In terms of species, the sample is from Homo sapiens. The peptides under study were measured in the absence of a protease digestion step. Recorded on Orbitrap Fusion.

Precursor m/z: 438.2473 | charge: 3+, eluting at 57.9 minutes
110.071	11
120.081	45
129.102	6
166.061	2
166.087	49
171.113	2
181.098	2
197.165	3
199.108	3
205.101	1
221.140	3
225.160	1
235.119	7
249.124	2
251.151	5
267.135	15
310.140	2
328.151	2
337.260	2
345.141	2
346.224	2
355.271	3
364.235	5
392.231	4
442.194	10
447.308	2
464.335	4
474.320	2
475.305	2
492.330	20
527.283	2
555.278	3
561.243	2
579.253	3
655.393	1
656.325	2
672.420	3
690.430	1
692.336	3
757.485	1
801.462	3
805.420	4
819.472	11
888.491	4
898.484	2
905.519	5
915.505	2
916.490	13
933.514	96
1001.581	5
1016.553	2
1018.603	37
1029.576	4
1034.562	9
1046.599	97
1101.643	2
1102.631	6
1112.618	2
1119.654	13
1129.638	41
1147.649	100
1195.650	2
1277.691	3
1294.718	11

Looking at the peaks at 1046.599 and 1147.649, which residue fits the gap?
The gap amounts to 101.050; the matching residue is threonine (T) at residue mass 101.048.

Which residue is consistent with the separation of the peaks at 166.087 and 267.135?
Here the gap is 101.048, a match for threonine (T) with its residue mass of 101.048.

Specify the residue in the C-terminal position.
Phenylalanine, F.

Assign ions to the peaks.
- 166.087: y1
- 267.135: y2
- 355.271: b3
- 492.330: b4
- 690.430: b6
- 819.472: b7
- 933.514: b8
- 1046.599: b9
- 1147.649: b10
- 249.124: y2-H2O
- 225.160: b2-NH3
- 337.260: b3-H2O
- 474.320: b4-H2O
- 475.305: b4-NH3
- 672.420: b6-H2O
- 801.462: b7-H2O
- 915.505: b8-H2O
- 916.490: b8-NH3
- 1029.576: b9-NH3
- 1129.638: b10-H2O
- 464.335: a4
- 905.519: a8
- 1018.603: a9
- 1119.654: a10
- 171.113: PT-CO internal
- 181.098: PT-H2O internal
- 199.108: PT internal
- 235.119: HP internal
- 251.151: IH internal
- 310.140: PTE-H2O internal
- 328.151: PTE internal
- 345.141: TEN internal
- 364.235: LIH internal
- 442.194: PTEN internal
- 555.278: PTENI internal
- 656.325: PTENIT internal
- 110.071: imm H
- 120.081: imm F

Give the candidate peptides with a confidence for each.
KLIHPTENITF, 0.99